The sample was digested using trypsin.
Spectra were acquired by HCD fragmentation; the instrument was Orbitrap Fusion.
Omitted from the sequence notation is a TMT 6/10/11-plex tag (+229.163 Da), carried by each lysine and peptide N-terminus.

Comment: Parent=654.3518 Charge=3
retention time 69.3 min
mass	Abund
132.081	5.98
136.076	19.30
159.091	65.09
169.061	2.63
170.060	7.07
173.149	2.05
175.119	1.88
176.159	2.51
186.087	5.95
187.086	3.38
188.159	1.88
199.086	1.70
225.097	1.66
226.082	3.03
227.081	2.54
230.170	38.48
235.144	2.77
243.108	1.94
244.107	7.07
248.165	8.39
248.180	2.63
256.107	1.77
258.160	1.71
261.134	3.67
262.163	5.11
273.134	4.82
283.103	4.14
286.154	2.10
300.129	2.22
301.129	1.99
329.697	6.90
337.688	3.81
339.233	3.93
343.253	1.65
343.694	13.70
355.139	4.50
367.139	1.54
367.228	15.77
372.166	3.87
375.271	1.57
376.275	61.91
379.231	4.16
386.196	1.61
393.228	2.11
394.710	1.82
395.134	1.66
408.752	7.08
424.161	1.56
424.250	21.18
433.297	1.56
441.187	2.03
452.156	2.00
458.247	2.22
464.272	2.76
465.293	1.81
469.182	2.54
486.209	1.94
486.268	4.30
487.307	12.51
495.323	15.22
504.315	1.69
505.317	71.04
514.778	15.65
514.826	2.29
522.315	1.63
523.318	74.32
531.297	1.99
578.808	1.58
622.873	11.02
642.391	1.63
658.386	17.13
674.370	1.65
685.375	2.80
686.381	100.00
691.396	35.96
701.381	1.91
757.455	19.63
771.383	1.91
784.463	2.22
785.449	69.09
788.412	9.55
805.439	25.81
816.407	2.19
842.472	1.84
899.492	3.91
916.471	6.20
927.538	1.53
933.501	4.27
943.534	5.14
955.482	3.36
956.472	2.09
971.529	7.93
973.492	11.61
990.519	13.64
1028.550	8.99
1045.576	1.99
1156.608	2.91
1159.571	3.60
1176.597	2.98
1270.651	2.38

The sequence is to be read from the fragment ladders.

A precursor at m/z 654.3518 with charge 3+ means a neutral mass of 1960.034 Da.

The y-ion series, read from the C-terminus, with a start of 19.018 (water plus a proton):
y1 376.275: +357.257 = K(+229.16)
y2 505.317: +129.042 = E
y3 691.396: +186.079 = W
y4 805.439: +114.043 = N
y5 933.501: +128.062 = Q
y6 990.519: +57.018 = G
y7 1176.597: +186.078 = W
What is left from the last y ion to MH+: 784.44 = a gap, not read here

Take a proton (1.007) as the start and read the b series from the N-terminus:
b1 367.228: +366.221 = H with the terminal +229.16
b2 424.250: +57.022 = G
b3 523.318: +99.068 = V
b4 686.381: +163.063 = Y
b5 785.449: +99.068 = V
b6 971.529: +186.080 = W
b7 1028.550: +57.021 = G
b8 1156.608: +128.058 = Q
b9 1270.651: +114.043 = N
Last b ion to whole peptide (MH+, less water): 672.38 = a gap, not read here

The peptide assignment is HGVYVWGQNWEK, for which the calculated mass is 1960.036 Da.

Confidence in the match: 0.99
Fragment assignments: imm(Y) (136.08) | imm(W) (159.09) | internal GQ (186.09) | tag ion (230.17) | internal QN (243.11) | internal WG (244.11) | internal VW-CO (258.16) | b_3^2 (262.16) | internal NW-CO (273.13) | internal VW (286.15) | internal GQN (300.13) | internal NW (301.13) | y_3-NH3^2 (337.69) | a_1 (339.23) | b_4^2 (343.69) | b_1 (367.23) | internal WGQ (372.17) | y_1 (376.28) | b_5^2 (393.23) | y_4-NH3^2 (394.71) | b_2 (424.25) | y_5-H2O^2 (458.25) | internal WGQN (486.21) | b_6^2 (486.27) | y_2-H2O (487.31) | a_3 (495.32) | y_2 (505.32) | b_7^2 (514.78) | b_3 (523.32) | b_8^2 (578.81) | a_4 (658.39) | y_3-NH3 (674.37) | b_4 (686.38) | y_3 (691.40) | a_5 (757.46) | b_5 (785.45) | y_4-NH3 (788.41) | y_4 (805.44) | y_5-NH3 (916.47) | y_5 (933.50) | a_6 (943.53) | b_6 (971.53) | y_6-NH3 (973.49) | y_6 (990.52) | b_7 (1028.55) | b_8 (1156.61) | y_7-NH3 (1159.57) | y_7 (1176.60) | b_9 (1270.65)